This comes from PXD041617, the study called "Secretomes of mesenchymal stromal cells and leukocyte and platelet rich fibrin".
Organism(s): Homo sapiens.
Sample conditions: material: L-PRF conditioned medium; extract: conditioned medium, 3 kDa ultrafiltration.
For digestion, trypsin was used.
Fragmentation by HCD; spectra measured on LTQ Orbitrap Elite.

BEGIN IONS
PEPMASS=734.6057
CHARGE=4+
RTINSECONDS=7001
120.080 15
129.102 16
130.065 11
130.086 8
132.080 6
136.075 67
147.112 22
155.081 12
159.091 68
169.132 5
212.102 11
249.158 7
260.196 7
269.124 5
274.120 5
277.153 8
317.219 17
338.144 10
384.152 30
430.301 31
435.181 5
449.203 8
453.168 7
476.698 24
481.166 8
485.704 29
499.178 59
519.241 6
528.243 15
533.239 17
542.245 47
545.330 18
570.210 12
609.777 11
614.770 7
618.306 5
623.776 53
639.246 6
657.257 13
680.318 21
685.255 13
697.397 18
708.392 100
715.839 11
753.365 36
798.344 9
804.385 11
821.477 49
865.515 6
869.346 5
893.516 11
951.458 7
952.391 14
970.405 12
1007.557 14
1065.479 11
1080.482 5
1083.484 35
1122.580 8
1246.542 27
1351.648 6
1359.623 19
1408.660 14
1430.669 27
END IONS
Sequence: YTHGHGSETLYLAPGGGDDWIYDLGIK (confidence 99%)
Mods: none; Error: +3.8 ppm; Backbone bonds with an ion: 17 of 26; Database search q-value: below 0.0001; Taxon: Homo sapiens
Peak annotations: 708.392 -> y6; 159.091 -> imm W; 136.075 -> imm Y; 499.178 -> int PGGGDD; 623.776 -> b11^2; 821.477 -> y7; 542.245 -> b10^2; 753.365 -> y14^2; 1083.484 -> b10; 430.301 -> y4; 384.152 -> int PGGGD; 485.704 -> b9^2; 1246.542 -> b11; 1430.669 -> b13; 476.698 -> b9-H2O^2; 147.112 -> y1; 680.318 -> b12^2; 1359.623 -> b12; 545.330 -> y5; 317.219 -> y3; 533.239 -> b10-H2O^2; 129.102 -> y1-H2O; 1408.660 -> y13; 952.391 -> b9-H2O; 1007.557 -> y8; 155.081 -> int PG; 970.405 -> b9; 212.102 -> int PGG; 715.839 -> b13^2; 1065.479 -> b10-H2O; 449.203 -> int YDLG; 1122.580 -> y9; 130.086 -> y1-NH3; 277.153 -> int LY; 260.196 -> y2; 614.770 -> b11-H2O^2; 249.158 -> int LY-CO; 1351.648 -> y12; 869.346 -> b8; 435.181 -> b8^2; 269.124 -> int PGGG